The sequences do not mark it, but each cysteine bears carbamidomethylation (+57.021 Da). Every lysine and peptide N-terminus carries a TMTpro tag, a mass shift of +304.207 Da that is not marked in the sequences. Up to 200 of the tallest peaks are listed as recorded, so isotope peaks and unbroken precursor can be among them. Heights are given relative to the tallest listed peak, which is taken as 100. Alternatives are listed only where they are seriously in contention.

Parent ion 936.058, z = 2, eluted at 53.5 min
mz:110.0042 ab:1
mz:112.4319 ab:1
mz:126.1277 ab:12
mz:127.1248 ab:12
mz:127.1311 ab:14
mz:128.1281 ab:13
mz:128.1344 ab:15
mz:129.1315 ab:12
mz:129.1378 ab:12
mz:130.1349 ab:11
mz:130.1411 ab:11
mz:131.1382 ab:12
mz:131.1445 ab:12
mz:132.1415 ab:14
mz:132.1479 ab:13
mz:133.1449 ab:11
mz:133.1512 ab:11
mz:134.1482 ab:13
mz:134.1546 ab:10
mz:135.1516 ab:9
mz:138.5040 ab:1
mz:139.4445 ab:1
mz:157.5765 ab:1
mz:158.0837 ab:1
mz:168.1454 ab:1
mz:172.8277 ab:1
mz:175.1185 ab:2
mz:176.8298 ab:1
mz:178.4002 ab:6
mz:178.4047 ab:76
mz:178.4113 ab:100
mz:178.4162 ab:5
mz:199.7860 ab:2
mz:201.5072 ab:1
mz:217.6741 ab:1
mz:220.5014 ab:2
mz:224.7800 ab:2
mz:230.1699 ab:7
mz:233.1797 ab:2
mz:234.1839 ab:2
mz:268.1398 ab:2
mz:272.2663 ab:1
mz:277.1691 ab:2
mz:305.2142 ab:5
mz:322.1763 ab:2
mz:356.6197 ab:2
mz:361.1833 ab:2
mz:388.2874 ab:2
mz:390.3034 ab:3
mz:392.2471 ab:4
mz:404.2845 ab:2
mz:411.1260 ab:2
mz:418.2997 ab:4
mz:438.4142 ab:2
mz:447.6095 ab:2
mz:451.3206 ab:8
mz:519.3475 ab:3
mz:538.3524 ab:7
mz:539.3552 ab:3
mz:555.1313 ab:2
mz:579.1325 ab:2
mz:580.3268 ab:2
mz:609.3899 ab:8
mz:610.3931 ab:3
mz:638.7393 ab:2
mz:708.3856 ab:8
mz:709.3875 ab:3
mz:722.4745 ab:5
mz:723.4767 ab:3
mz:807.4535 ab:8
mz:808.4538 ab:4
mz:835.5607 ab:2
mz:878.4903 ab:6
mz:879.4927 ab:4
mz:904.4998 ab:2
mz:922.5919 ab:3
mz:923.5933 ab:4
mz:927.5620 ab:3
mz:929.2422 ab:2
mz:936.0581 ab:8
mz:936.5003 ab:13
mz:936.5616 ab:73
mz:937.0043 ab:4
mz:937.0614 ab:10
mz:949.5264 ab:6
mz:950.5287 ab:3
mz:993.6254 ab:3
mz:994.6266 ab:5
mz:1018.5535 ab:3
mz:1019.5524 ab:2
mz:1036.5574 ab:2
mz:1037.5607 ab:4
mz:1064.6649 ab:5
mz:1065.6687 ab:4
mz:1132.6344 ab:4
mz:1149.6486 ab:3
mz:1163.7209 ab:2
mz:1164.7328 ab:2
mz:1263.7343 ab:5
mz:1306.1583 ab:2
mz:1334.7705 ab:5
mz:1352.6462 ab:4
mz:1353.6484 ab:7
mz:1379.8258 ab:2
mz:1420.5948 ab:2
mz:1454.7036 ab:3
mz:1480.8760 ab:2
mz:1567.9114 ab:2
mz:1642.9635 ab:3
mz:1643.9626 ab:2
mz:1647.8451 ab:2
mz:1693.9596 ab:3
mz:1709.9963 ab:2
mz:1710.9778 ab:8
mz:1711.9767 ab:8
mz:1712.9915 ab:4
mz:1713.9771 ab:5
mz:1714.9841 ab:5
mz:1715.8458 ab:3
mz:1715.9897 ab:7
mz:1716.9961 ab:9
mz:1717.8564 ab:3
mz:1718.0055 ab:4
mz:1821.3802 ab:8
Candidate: STSQVAASLLASK, confident
Mods: only the fixed ones
Molecular formula: C69[13C]14H145N17[15N]4O26
Theoretical neutral mass: 1870.1021 Da
Bonds covered: 11 of 12
Protein match: CDKN2A-interacting protein (CDKN2AIP, Q9NXV6)
Residues whose order the peaks leave open: T2-S3
Matched peaks: 451.3206 (y1), 538.3524 (y2), 609.3899 (y3), 722.4745 (y4), 835.5607 (y5), 922.5919 (y6), 993.6254 (y7), 1064.6649 (y8), 392.2471 (b1), 580.3268 (b3), 708.3856 (b4), 807.4535 (b5), 878.4903 (b6), 949.5264 (b7), 1036.5574 (b8), 1149.6486 (b9), 1018.5535 (b8-H2O), 936.0581 (precursor(2+)), 305.2142 (intact tag), 126.1277 (reporter ion), 127.1248 (reporter ion), 127.1311 (reporter ion), 128.1281 (reporter ion), 128.1344 (reporter ion), 129.1315 (reporter ion), 129.1378 (reporter ion), 130.1349 (reporter ion), 130.1411 (reporter ion), 131.1382 (reporter ion), 131.1445 (reporter ion), 132.1415 (reporter ion), 132.1479 (reporter ion), 133.1449 (reporter ion), 133.1512 (reporter ion), 134.1482 (reporter ion), 134.1546 (reporter ion), 135.1516 (reporter ion), 539.3552 (y2 13C), 610.3931 (y3 13C), 709.3875 (b4 13C), 723.4767 (y4 13C), 808.4538 (b5 13C), 879.4927 (b6 13C), 950.5287 (b7 13C), 1019.5524 (b8-H2O 13C), 1065.6687 (y8 13C)

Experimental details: The biological source of the sample is Homo sapiens. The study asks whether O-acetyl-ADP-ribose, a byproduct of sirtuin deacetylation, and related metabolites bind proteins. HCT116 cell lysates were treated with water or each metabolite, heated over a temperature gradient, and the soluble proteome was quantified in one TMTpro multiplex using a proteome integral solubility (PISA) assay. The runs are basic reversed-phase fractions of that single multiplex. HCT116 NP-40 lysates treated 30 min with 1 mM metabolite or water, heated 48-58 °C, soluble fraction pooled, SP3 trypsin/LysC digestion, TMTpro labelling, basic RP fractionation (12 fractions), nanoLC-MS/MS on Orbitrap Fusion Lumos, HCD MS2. Sample conditions: strain: HCT116; material: cell lysate; extract: soluble fraction after 48-58 °C heat gradient; multiplexed treatments: water control, O-acetyl-ADP-ribose, ADP-ribose, nicotinamide, NAD, AMP (1 mM each). Proteolysis was carried out with trypsin. Instrument and fragmentation method: Orbitrap Fusion Lumos, HCD.